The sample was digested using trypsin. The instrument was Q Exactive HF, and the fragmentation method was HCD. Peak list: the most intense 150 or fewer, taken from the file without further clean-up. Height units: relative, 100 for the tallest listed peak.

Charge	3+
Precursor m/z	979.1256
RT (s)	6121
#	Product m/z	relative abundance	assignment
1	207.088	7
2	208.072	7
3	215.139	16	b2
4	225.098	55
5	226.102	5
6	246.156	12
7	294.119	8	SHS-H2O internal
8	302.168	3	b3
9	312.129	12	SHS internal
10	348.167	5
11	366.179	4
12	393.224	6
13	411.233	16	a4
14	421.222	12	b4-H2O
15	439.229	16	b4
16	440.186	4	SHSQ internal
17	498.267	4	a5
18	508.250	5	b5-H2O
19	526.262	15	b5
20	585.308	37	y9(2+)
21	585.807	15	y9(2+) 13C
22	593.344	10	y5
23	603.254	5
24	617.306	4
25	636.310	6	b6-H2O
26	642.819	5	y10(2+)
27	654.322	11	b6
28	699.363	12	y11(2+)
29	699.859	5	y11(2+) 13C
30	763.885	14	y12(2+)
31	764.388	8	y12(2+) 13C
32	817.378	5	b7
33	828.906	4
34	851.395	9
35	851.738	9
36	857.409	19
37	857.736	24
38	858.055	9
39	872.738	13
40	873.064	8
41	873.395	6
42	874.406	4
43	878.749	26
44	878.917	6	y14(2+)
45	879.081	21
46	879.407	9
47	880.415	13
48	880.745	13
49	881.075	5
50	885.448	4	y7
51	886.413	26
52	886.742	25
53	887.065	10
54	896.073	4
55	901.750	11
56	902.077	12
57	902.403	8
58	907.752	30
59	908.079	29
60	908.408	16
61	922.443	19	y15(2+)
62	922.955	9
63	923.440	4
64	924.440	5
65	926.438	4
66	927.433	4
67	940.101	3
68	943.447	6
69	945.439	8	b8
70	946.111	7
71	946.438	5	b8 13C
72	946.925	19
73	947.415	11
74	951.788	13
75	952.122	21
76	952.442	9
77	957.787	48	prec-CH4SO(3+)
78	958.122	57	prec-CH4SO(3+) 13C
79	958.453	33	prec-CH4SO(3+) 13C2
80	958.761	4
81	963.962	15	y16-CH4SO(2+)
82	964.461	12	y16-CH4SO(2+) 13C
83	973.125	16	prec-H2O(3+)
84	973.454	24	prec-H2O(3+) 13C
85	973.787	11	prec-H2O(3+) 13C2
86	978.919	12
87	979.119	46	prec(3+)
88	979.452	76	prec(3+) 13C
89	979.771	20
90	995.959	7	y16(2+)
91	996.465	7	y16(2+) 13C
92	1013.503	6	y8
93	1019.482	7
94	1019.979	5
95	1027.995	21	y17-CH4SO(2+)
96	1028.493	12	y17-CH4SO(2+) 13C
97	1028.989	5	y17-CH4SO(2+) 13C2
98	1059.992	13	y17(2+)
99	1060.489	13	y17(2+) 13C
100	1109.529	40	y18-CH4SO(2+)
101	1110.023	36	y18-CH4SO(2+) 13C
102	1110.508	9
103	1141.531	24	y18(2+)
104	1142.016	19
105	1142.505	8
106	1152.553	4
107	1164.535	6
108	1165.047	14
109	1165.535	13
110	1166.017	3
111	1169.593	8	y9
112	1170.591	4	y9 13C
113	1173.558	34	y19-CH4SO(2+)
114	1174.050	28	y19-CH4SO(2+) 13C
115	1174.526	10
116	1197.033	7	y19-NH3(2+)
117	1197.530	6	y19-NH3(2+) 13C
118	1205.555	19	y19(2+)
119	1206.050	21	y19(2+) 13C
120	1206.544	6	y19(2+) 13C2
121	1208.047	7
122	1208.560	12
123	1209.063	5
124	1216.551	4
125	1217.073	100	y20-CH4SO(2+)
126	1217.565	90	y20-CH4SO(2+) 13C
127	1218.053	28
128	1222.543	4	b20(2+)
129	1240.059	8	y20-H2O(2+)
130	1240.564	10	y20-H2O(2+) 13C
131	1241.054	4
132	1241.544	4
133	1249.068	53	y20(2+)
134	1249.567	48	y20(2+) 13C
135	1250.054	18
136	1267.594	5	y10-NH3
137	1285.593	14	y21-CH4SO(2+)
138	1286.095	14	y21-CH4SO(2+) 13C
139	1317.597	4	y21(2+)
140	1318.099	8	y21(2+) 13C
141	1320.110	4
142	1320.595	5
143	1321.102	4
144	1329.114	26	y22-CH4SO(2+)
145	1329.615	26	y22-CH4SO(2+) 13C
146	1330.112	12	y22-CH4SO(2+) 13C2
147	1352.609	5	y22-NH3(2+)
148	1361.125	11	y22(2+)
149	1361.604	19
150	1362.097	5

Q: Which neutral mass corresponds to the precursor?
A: The neutral mass is 2934.355 Da, from (m/z − 1.00728) × 3.

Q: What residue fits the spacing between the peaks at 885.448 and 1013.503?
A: That is a gap of 128.055, so it matches glutamine (Q) (residue mass 128.059).

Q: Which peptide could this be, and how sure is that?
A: TISHSQYQM[Oxidation]STEEIDRQYETFGLR
Est. probability: 99%

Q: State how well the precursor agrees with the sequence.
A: The expected m/z is 979.1224, making the error +3.3 ppm.